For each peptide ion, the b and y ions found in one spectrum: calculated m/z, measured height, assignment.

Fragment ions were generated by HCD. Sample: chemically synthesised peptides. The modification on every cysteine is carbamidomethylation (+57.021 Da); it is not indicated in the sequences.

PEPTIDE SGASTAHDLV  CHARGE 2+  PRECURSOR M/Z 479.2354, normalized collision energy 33
145.061		100 = b2,
216.098		35 = b3,
742.373		27 = y7,
483.256		24 = y4,
118.086		22 = y1,
727.301		17 = b8,
655.341		12 = y6,
554.293		11 = y5,
813.410		10 = y8,
364.154		7 = b8^2+,
840.385		7 = b9,
870.432		7 = y9,
303.130		5 = b4,
231.170		4 = y2,
407.209		4 = y8^2+,
371.690		2 = y7^2+,
612.274		2 = b7

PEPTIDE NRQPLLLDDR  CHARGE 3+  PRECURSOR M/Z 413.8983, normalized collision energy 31
399.210		100 = b3,
290.146		44 = y2,
631.341		38 = y5,
518.257		30 = y4,
609.347		21 = b5,
405.173		20 = y3,
175.119		18 = y1,
271.151		10 = b2,
722.431		7 = b6,
200.109		6 = b3^2+,
248.635		4 = b4^2+,
744.425		3 = y6,
496.263		2 = b4

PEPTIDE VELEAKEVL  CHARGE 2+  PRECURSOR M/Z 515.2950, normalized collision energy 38
229.118		100 = b2,
670.377		33 = b6,
132.102		26 = y1,
559.345		19 = y5,
799.420		19 = b7,
488.308		15 = y4,
688.388		11 = y6,
342.202		9 = b3,
231.170		4 = y2,
471.245		4 = b4,
360.213		2 = y3,
542.282		2 = b5,
898.488		2 = b8,
930.514		2 = y8

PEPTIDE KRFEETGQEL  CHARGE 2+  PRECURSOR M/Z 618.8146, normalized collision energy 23
553.267		100 = b9^2+,
976.485		21 = b8,
488.746		19 = b8^2+,
690.357		8 = b5,
261.145		6 = y2,
791.405		6 = b6,
848.426		5 = b7,
547.272		4 = y5,
561.314		4 = b4,
1105.527		4 = b9,
132.102		2 = y1,
285.203		2 = b2,
389.203		2 = y3,
446.225		2 = y4,
676.315		2 = y6,
952.426		2 = y8,
1108.527		2 = y9

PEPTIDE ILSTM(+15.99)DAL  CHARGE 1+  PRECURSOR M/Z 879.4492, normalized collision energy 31
465.201		100 = y4,
227.175		87 = b2,
677.317		75 = b6,
566.249		60 = y5,
653.281		43 = y6,
748.355		37 = b7,
314.207		34 = b3,
203.139		17 = y2

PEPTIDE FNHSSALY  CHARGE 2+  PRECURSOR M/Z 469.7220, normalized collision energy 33
182.081		100 = y1,
644.279		39 = b6,
399.178		19 = b3,
486.210		12 = b4,
573.242		9 = b5,
757.363		9 = b7,
295.165		8 = y2

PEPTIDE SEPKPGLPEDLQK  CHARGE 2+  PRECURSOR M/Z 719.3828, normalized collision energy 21
611.346		100 = y11^2+,
996.536		36 = y9,
729.378		9 = y6,
388.255		6 = y3,
709.388		5 = b7,
1050.510		5 = b10,
147.113		4 = y1,
217.082		4 = b2,
442.230		3 = b4,
1221.684		3 = y11,
1291.653		3 = b12,
275.171		2 = y2,
498.772		2 = y9^2+,
503.282		2 = y4,
646.330		2 = b12^2+,
935.483		2 = b9,
314.135		1 = b3,
899.483		1 = y8

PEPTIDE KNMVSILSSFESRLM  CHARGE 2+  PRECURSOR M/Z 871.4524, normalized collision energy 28
956.451		100 = y8,
1069.535		91 = y9,
1269.651		84 = y11,
673.370		50 = b6,
473.254		49 = b4,
796.927		45 = b14^2+,
786.454		35 = b7,
869.419		32 = y7,
1182.619		32 = y10,
506.276		31 = y4,
1368.719		24 = y12,
873.486		23 = b8,
740.385		22 = b13^2+,
374.186		20 = b3,
782.387		17 = y6,
560.286		15 = b5,
243.145		14 = b2,
635.318		14 = y5,
1236.629		12 = b11,
1499.760		10 = y13,
150.058		9 = y1,
960.518		8 = b9,
263.142		7 = y2,
1107.587		7 = b10,
419.243		6 = y3

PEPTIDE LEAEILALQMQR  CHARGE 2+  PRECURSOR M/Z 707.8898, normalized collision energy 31
859.482		100 = y7,
746.398		95 = y6,
243.134		59 = b2,
675.361		50 = y5,
314.171		45 = b3,
972.566		43 = y8,
1172.646		41 = y10,
443.214		37 = b4,
562.277		36 = y4,
1101.609		21 = y9,
175.119		19 = y1,
556.298		18 = b5,
434.218		14 = y3,
303.178		11 = y2,
740.419		7 = b7,
651.348		5 = y11^2+,
669.382		3 = b6,
430.245		2 = y7^2+